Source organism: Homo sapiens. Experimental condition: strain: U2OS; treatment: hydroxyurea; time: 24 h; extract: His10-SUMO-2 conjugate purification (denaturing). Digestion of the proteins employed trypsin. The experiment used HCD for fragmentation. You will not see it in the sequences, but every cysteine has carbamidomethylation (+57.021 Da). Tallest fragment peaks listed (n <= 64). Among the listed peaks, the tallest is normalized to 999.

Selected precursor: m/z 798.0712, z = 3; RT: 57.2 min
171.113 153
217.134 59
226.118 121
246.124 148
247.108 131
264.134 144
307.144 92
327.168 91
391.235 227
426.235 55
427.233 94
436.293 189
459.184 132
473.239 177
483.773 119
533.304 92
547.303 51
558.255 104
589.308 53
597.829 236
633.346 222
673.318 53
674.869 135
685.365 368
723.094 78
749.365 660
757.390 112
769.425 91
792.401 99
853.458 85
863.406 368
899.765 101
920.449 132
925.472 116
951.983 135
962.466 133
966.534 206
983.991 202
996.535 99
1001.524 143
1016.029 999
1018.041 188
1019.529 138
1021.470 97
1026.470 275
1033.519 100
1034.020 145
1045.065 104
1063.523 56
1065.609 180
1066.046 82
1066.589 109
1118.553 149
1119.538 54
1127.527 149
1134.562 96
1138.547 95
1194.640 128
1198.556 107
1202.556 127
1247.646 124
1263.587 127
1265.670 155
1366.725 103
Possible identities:
1. TPQVGDRVLVEATYNPNM(ox)PFK [near certain]
Elemental formula: C106H166N28O33S
Matched intensity: 54%
Cleavages seen: 11 of 20
From protein: Cell division cycle and apoptosis regulator protein 1 (CCAR1, Q8IX12)
Neutral mass: 2391.192 Da
Identified fragments:
- 391.24: y(3)
- 749.37: y(6)
- 863.41: y(7)
- 1026.47: y(8)
- 1127.53: y(9)
- 1198.56: y(10)
- 983.99: y(17) 2+
- 1033.52: y(18) 2+
- 327.17: b(3)
- 426.24: b(4)
- 853.46: b(8)
- 427.23: b(8) 2+
- 966.53: b(9)
- 483.77: b(9) 2+
- 1065.61: b(10)
- 533.30: b(10) 2+
- 1194.64: b(11)
- 597.83: b(11) 2+
- 1265.67: b(12)
- 633.35: b(12) 2+
- 1366.73: b(13)
- 685.37: y(6)-CH4SO
- 1063.52: y(9)-CH4SO
- 1134.56: y(10)-CH4SO
- 951.98: y(17)-CH4SO 2+
- 1001.52: y(18)-CH4SO 2+
- 589.31: b(11)-NH3 2+
- 674.87: b(13)-H2O 2+
- 171.11: a(2)
- 792.40: prec-NH3 3+
- 226.12: int PQ
- 1034.02: y(18) 2+ iso1